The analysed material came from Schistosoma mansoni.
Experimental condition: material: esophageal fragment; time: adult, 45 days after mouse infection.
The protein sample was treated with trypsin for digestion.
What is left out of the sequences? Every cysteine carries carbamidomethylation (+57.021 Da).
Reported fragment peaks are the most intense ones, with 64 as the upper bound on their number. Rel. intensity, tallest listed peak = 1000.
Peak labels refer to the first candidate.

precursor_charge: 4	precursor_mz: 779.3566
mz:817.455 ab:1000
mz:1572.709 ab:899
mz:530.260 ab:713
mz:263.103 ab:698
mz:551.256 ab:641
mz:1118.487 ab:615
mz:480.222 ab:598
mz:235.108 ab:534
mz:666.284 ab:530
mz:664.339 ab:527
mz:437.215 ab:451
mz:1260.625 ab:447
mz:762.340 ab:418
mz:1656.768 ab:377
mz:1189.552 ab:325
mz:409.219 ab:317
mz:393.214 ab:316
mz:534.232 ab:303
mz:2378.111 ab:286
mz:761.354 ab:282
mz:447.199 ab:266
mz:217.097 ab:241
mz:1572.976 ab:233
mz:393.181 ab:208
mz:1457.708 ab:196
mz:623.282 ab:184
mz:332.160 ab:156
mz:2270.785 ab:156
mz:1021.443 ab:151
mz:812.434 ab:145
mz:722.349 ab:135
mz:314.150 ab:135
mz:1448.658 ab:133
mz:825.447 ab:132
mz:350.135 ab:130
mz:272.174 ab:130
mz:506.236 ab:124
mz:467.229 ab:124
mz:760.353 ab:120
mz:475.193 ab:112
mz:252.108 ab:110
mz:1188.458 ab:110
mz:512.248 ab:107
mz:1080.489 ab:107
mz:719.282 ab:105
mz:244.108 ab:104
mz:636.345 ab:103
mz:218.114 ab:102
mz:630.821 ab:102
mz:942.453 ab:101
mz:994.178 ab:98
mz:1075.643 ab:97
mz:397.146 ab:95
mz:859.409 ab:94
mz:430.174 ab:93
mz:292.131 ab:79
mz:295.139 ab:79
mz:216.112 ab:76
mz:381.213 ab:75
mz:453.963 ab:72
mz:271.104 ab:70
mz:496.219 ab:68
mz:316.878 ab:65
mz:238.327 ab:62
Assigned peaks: y7 at 817.455; y11 at 1260.625; y11^2 at 630.821; y14^2 +GSN[+0.9840] at 760.353; y15 +H at 1656.768; y17^2 +QV at 942.453; y21 at 2378.111; y21^2 at 1189.552; b2 +FD at 263.103; b3 +S at 350.135; b7-H2O at 719.282; a2 at 235.108; int. PSF-H2O at 314.150; int. PSF at 332.160; int. HGSN[+0.9840] at 397.146; int. PSFYQ at 623.282; int. PSFYQV at 722.349
Likeliest peptide: FDSGSGWPSFYQVHGSN[+0.9840]GRDDSQTNVIR
Conf.: 90%
Elemental formula: C134H192N40O47
Precursor error: +3.5 ppm
Matched intensity: 31%
Cleavages seen: 8 of 27
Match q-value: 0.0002
Precursor neutral mass: 3113.397 Da
Order not shown by the fragments: F1-D2, G4-W7, P8-Y11, Q12-V13, G15-N17, G18-D21, S22-R28